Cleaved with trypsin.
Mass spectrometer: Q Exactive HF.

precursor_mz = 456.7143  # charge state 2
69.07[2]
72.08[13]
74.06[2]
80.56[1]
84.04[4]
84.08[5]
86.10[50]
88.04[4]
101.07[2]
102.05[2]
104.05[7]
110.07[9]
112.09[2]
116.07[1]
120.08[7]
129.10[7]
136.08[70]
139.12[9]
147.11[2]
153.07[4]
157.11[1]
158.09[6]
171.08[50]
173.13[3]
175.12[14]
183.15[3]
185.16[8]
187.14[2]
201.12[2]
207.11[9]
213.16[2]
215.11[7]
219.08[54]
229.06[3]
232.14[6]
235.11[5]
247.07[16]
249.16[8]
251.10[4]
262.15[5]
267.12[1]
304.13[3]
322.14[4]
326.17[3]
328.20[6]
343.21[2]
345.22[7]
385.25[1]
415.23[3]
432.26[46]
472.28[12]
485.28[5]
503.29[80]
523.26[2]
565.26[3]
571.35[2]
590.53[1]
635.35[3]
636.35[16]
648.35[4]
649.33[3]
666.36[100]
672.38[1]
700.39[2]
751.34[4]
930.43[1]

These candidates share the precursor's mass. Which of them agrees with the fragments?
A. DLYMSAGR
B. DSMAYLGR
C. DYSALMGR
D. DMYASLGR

The peptide is DMYASLGR (D).

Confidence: near certain
Ions assigned: 666.36 (y6), 503.29 (y5), 136.08 (imm. Y), 219.08 (a2), 86.10 (imm. L/I), 432.26 (y4), 247.07 (b2), 175.12 (y1), 207.11 (YA-CO internal), 345.22 (y3), 104.05 (imm. M), 215.11 (y2-NH3), 328.20 (y3-NH3), 158.09 (y1-NH3), 232.14 (y2), 485.28 (y5-H2O), 235.11 (YA internal), 322.14 (YAS internal), 88.04 (a1), 648.35 (y6-H2O), 415.23 (y4-NH3), 173.13 (SL-CO internal), 304.13 (YAS-H2O internal), 649.33 (y6-NH3), 229.06 (b2-H2O), 112.09 (imm. R-NH3), 201.12 (SL internal), 157.11 (y1-H2O)